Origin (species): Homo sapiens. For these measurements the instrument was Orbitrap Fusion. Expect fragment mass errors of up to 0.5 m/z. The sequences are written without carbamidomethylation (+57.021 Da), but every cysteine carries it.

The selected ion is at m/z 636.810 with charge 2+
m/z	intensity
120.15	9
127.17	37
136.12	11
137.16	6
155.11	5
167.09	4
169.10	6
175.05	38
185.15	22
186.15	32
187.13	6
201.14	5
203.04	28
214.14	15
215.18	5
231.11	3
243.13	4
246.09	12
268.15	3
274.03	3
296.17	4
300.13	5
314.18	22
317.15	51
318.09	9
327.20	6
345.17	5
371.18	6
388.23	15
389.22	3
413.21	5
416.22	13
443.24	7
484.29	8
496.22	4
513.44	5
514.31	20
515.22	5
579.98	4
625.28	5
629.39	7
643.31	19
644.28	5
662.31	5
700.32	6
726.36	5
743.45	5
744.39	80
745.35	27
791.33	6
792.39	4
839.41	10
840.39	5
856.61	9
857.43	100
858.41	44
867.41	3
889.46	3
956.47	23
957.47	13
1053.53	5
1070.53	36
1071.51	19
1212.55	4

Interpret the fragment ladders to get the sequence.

Neutral precursor mass: 1271.605 Da, from m/z 636.810 at charge 2+.

Take water plus a proton (19.018) as the start and read the y series from the C-terminus:
y? 185.15: +166.13 = an unread stretch
y? 314.18: +129.03 = E
y? 443.24: +129.06 = E
y? 514.31: +71.07 = A
y? 643.31: +129.00 = E
y? 744.39: +101.08 = T
y? 857.43: +113.04 = L/I
y? 956.47: +99.04 = V
y? 1070.53: +114.06 = N
End of the y ladder to MH+: 202.08 = possibly A + M, or D + S, or T + T (order not shown)

b fragments, read from the N-terminus, starting with one proton (1.007):
b2 203.04: +202.03 = possibly A + M, or D + S, or T + T (order not shown)
b3 317.15: +114.11 = N
b4 416.22: +99.07 = V

Partial sequence: [202.03]NVLTEAEE[166.13]. L = Leu or Ile.

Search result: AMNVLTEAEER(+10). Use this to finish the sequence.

AM weighs 202.078, for the gap of 202.03.
R(+10) weighs 166.109, for the gap of 166.13.
Calculated mass 1271.606 Da; observed 1271.605 Da.

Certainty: 0.99
Annotated peaks: 185.15 -> y1 +R(+10), 314.18 -> y2 +E, 443.24 -> y3 +E, 514.31 -> y4 +A, 643.31 -> y5 +E, 744.39 -> y6 +T, 857.43 -> y7 +L, 956.47 -> y8 +V, 1070.53 -> y9 +N, 203.04 -> b2 +AM, 317.15 -> b3 +N, 416.22 -> b4 +V, 167.09 -> y1-H2O, 296.17 -> y2-H2O, 496.22 -> y4-H2O, 625.28 -> y5-H2O, 726.36 -> y6-H2O, 839.41 -> y7-H2O, 1053.53 -> y9-NH3, 300.13 -> b3-NH3, 175.05 -> a2, 388.23 -> a4, 515.22 -> y4 13C, 644.28 -> y5 13C, 745.35 -> y6 13C, 858.41 -> y7 13C, 957.47 -> y8 13C